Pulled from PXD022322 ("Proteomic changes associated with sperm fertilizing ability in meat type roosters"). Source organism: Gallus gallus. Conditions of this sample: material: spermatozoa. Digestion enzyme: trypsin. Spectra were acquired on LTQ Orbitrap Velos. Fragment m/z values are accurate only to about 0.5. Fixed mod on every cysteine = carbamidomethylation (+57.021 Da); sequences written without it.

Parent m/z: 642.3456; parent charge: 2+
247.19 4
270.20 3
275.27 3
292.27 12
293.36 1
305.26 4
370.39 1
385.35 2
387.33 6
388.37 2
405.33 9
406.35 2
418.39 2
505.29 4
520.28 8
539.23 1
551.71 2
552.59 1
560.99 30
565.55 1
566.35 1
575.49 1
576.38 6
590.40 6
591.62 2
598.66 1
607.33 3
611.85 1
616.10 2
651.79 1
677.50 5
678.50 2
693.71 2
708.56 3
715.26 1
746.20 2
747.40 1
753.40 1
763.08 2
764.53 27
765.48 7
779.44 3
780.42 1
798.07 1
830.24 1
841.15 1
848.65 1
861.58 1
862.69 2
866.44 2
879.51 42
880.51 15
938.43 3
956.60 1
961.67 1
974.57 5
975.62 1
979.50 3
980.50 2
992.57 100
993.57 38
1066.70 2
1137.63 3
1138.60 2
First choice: YKLDSTASISAK
How sure: 0.99
Share of listed intensity explained: 86%; Cleavages seen: 10 of 11; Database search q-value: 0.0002; Protein match: Non-selective voltage-gated ion channel VDAC2 (VDAC2, A0A8V0ZPZ5); Location: 276-287; Taxon: Gallus gallus; Neutral mass: 1282.677 Da; Order not shown by the fragments: S10-A11
Marked peaks: b(2)-17 (275.27), b(2) (292.27), y(3) (305.26), b(3)-18 (387.33), b(3) (405.33), b(3) iso1 (406.35), y(5) (505.29), b(4) (520.28), y(11)(2+) (560.99), y(6) (576.38), b(5)-17 (590.40), b(5) (607.33), y(7) (677.50), y(7) iso1 (678.50), b(6) (708.56), y(8) (764.53), y(8) iso1 (765.48), b(7) (779.44), b(7) iso1 (780.42), b(8) (866.44), y(9) (879.51), y(9) iso1 (880.51), y(10)-18 (974.57), b(9) (979.50), b(9) iso1 (980.50), y(10) (992.57), y(10) iso1 (993.57), b(11) (1137.63), b(11) iso1 (1138.60)